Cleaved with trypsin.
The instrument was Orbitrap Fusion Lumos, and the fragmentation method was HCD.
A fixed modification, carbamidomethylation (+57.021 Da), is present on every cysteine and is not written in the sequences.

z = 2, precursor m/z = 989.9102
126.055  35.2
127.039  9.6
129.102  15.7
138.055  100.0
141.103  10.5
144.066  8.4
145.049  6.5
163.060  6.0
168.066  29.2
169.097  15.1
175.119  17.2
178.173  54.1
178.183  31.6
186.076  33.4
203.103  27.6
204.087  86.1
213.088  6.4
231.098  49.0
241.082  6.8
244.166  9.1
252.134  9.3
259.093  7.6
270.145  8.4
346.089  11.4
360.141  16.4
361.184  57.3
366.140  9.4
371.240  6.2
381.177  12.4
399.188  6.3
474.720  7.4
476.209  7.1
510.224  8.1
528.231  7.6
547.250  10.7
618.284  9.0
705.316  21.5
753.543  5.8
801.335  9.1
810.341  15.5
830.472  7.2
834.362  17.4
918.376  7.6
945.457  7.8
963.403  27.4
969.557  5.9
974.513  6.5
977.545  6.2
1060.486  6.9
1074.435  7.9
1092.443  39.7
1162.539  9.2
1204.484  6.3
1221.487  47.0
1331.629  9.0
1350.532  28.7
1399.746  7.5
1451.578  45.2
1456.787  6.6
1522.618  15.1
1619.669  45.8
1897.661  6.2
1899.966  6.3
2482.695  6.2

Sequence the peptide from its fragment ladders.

Precursor m/z 989.9102 at 2+ works out to 1977.806 Da neutral mass.

Series: y; read from: C-terminus; start: water plus a proton (19.018):
y1 175.119: +156.101 = R
y ion 361.184: +186.065 = possibly W, or A + D, or E + G (order not shown)
y ion 476.209: +115.025 = D
y ion 547.250: +71.041 = A
y ion 618.284: +71.034 = A
y ion 705.316: +87.032 = S
y ion 834.362: +129.046 = E
y ion 963.403: +129.041 = E
y ion 1092.443: +129.040 = E
y ion 1221.487: +129.044 = E
y ion 1350.532: +129.045 = E
y ion 1451.578: +101.046 = T
y ion 1522.618: +71.040 = A
y ion 1619.669: +97.051 = P
From the last y ion to the whole peptide (MH+): 359.14 = a stretch that the mass alone does not identify

b series, N-terminal end first, starting from the mass of a proton (1.007):
b2 231.098: +230.091 = possibly E + T, or M + V (order not shown)
b3 360.141: +129.043 = E
b5 528.231: +168.090 = possibly A + P (order not shown)

So far the sequence reads <230.091>EPATEEEEESAAD<186.065>R, with masses in place of the unread parts.

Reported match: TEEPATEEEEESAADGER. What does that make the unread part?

230.091 Da is TE, whose residues add up to 230.090.
186.065 Da is GE, whose residues add up to 186.064.
The whole peptide comes to 1977.792 Da, against 1977.806 measured.

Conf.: 0.99
Peaks accounted for:
| m/z | ion |
|---|---|
| 175.119 | y1+ |
| 361.184 | y3+ |
| 476.209 | y4+ |
| 547.250 | y5+ |
| 618.284 | y6+ |
| 705.316 | y7+ |
| 834.362 | y8+ |
| 963.403 | y9+ |
| 1092.443 | y10+ |
| 1221.487 | y11+ |
| 1350.532 | y12+ |
| 1451.578 | y13+ |
| 1522.618 | y14+ |
| 1619.669 | y15+ |
| 810.341 | y15++ |
| 231.098 | b2+ |
| 360.141 | b3+ |
| 528.231 | b5+ |
| 1074.435 | y10-H2O+ |
| 801.335 | y15-H2O++ |
| 213.088 | b2-H2O+ |
| 510.224 | b5-H2O+ |
| 203.103 | a2+ |
| 141.103 | int(PA-CO) |
| 169.097 | int(PA) |
| 241.082 | int(EE-H2O) |
| 252.134 | int(PAT-H2O) |
| 259.093 | int(EE) |
| 270.145 | int(PAT) |
| 399.188 | int(EPAT) |